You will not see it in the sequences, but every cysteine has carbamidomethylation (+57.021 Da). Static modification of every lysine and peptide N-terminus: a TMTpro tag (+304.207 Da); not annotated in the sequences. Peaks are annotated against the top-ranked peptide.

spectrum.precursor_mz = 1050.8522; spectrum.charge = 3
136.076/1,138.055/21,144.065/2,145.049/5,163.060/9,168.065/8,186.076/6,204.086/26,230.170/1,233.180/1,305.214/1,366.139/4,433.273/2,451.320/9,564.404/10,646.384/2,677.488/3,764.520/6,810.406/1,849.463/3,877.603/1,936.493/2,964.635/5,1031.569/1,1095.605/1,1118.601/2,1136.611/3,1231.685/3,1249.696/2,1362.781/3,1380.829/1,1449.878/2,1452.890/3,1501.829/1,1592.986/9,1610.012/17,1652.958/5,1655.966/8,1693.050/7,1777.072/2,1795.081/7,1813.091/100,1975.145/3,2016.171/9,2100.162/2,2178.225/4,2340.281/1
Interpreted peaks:
451.320 → y1
564.404 → y2
677.488 → y3
764.520 → y4
877.603 → y5
964.635 → y6
433.273 → b1
646.384 → b3
138.055 → oxonium HexNAc fragment
144.065 → oxonium HexNAc fragment
168.065 → oxonium HexNAc-2H2O
186.076 → oxonium HexNAc-H2O
204.086 → oxonium HexNAc
366.139 → oxonium HexHexNAc
1610.012 → Y0
1813.091 → Y1
2016.171 → Y2
2178.225 → Y3
2340.281 → Y4
305.214 → intact tag
Best hit: QN(HexNAc2Hex7)VSLSILK
Confidence: high
Modified residues: an N-glycan of composition HexNAc2Hex7 on N2 | Error: +0.1 ppm | Intensity explained: 73% | Bonds covered: 7 of 8 | Protein match: Glutamate receptor ionotropic, NMDA 1 (Grin1, P35439) | Residues: 770-778 | Neutral mass: 3149.535 Da

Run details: Sample source (organism): Rattus norvegicus. Recorded for this sample: material: hippocampus; time: aged (70 weeks old at start); tmt mix: ethanol gavage and water gavage rats; fraction: 11. The proteins had been digested by trypsin. The spectra were recorded on Q Exactive HF.